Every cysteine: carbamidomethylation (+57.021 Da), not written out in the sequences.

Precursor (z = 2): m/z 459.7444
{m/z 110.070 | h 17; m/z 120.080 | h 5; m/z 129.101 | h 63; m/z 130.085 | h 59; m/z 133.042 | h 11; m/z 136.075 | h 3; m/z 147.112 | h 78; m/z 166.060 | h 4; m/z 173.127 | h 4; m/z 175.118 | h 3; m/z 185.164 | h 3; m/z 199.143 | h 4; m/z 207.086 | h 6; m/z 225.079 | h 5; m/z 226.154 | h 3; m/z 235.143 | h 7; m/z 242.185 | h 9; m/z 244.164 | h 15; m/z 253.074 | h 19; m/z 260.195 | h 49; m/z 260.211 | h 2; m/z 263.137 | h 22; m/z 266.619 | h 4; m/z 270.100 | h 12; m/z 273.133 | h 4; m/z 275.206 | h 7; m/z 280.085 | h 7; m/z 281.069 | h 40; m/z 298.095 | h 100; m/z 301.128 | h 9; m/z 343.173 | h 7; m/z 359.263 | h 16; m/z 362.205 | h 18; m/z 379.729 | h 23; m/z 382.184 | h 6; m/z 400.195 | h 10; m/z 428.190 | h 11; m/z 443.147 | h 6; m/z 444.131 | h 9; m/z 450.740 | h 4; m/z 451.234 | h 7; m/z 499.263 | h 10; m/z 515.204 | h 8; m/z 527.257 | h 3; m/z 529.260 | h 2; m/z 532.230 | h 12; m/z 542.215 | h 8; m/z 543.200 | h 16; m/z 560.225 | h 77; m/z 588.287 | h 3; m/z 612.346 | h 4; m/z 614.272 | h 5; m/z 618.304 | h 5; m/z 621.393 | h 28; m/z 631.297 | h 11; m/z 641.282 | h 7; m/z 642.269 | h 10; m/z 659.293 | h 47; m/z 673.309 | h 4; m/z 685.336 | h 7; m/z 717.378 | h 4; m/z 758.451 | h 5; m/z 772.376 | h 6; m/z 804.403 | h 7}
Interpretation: CHYVVLK (0.99)
Modifications: only the fixed ones
Chemical formula: C42H67N11O10S
Monoisotopic mass: 917.4793 Da
Share of listed intensity explained: 77%
Organism: Flavobacterium johnsoniae
Measured neutral mass: 917.474 Da
Residues the ladder does not order: Y3-V4
Fragment ions:
  147.112 y1
  260.195 y2
  359.263 y3
  621.393 y5
  758.451 y6
  379.729 y6++
  298.095 b2
  560.225 b4
  659.293 b5
  772.376 b6
  129.101 y1-H2O
  130.085 y1-NH3
  242.185 y2-H2O
  280.085 b2-H2O
  443.147 b3-H2O
  542.215 b4-H2O
  641.282 b5-H2O
  133.042 a1
  270.100 a2
  532.230 a4
  631.297 a5
  450.740 precursor-H2O++
  451.234 precursor-NH3++
  199.143 int VV
  235.143 int YV-CO
  263.137 int YV
  273.133 int HY-CO
  301.128 int HY
  362.205 int YVV
  400.195 int HYV
  499.263 int HYVV
  110.070 imm. H
  136.075 imm. Y

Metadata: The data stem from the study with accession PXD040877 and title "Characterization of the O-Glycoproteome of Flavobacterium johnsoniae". The biological source of the sample is Flavobacterium johnsoniae UW101. Recorded for this sample: strain: UW101; material: soluble fraction; extract: SDS-PAGE gel bands, trypsin digest. The protease used was trypsin. For these measurements the instrument was Orbitrap Fusion Lumos.